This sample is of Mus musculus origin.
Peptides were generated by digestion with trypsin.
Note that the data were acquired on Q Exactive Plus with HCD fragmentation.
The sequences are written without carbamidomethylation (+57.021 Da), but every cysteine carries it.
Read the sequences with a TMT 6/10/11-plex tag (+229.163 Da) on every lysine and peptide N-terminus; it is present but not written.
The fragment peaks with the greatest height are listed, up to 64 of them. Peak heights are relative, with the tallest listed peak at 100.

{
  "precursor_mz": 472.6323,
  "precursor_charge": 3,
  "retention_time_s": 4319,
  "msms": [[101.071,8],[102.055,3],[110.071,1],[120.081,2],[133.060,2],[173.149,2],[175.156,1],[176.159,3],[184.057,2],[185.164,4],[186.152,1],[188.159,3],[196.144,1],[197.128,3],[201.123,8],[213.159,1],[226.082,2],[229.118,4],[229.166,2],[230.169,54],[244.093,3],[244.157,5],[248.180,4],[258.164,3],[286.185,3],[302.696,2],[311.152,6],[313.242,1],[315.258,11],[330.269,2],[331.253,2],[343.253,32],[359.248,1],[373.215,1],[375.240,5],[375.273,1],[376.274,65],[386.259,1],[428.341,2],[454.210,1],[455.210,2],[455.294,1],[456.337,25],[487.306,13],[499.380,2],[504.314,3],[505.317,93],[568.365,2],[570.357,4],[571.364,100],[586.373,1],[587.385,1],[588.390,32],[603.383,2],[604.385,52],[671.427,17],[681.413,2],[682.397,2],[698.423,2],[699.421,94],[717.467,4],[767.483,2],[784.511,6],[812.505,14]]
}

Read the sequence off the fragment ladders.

For the precursor at m/z 472.6323 in charge state 3+, the neutral mass is 1414.875 Da.

y series, C-terminal residue first, counted from water plus a proton (19.018):
y1 376.274: +357.256 = K(+229.16)
y2 505.317: +129.043 = E
y3 604.385: +99.068 = V
y4 717.467: +113.082 = L/I
Last y -> MH+ (whole peptide): 698.42 = residues not identified by this step

b series, read from the N-terminus, starting from a proton (1.007):
b1 343.253: +342.246 = L/I with the terminal +229.16
b2 456.337: +113.084 = L/I
b3 571.364: +115.027 = D
b4 699.421: +128.057 = Q
b5 812.505: +113.084 = L/I
Subtracting water and the last b ion from MH+: 585.37 = residues not identified by this step

For the matched peptide, LLDQIVEK, the calculated mass is 1414.880 Da. The ladders do not distinguish L from I.

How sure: high
Marked peaks:
101.071	immonium Q
102.055	immonium E
185.164	internal IV-CO
201.123	internal LD-CO
213.159	internal IV
229.118	internal LD
230.169	whole tag
244.093	internal DQ
244.157	y2-H2O++
302.696	y3++
315.258	a1+
343.253	b1+
359.248	y1-NH3+
376.274	y1+
428.341	a2+
456.337	b2+
487.306	y2-H2O+
505.317	y2+
571.364	b3+
586.373	y3-H2O+
604.385	y3+
671.427	a4+
681.413	b4-H2O+
682.397	b4-NH3+
699.421	b4+
717.467	y4+
784.511	a5+
812.505	b5+